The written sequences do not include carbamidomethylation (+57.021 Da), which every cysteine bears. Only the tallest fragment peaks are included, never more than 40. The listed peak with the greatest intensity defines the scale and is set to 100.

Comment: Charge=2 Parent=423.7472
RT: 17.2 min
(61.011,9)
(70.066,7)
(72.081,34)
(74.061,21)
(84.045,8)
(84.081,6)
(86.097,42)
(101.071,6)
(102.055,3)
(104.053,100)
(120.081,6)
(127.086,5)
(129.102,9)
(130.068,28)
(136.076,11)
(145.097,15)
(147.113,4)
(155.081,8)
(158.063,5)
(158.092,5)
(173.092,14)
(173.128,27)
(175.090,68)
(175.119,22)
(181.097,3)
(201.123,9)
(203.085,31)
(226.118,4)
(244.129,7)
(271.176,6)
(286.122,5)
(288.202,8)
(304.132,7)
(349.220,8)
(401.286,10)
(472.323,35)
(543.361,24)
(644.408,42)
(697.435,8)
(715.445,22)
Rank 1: MATAAILR
Chance of being right: 99%
Modifications: none; Theoretical neutral mass: 845.4793 Da; Mass error: +0.6 ppm; Cleavages seen: 7 of 7; Neutral mass: 845.480 Da; Residues the ladder does not order: none
Peak annotations: imm. T (74.061), imm. L/I (86.097), imm. M (104.053), internal-AT-CO (145.097), internal-AT-H2O (155.081), y1-NH3 (158.092), internal-AT (173.092), a2 (175.090), y1 (175.119), b2 (203.085), internal-ATA-H2O (226.118), internal-ATA (244.129), y2-NH3 (271.176), b3-H2O (286.122), y2 (288.202), b3 (304.132), y7-H2O²⁺ (349.220), y3 (401.286), y4 (472.323), y5 (543.361), y6 (644.408), y7-H2O (697.435), y7 (715.445)

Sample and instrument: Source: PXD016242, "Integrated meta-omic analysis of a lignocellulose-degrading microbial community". Conditions of this sample: organism: SEM1b microbial consortium (Ruminiclostridium thermocellum, Coprothermobacter proteolyticus, Methanothermobacter thermautotrophicus and others); material: cells from culture; medium: spruce cellulose medium; time: 13 h. The enzyme used for digestion was trypsin. The fragmentation method was HCD, and the measurements were made on Q Exactive.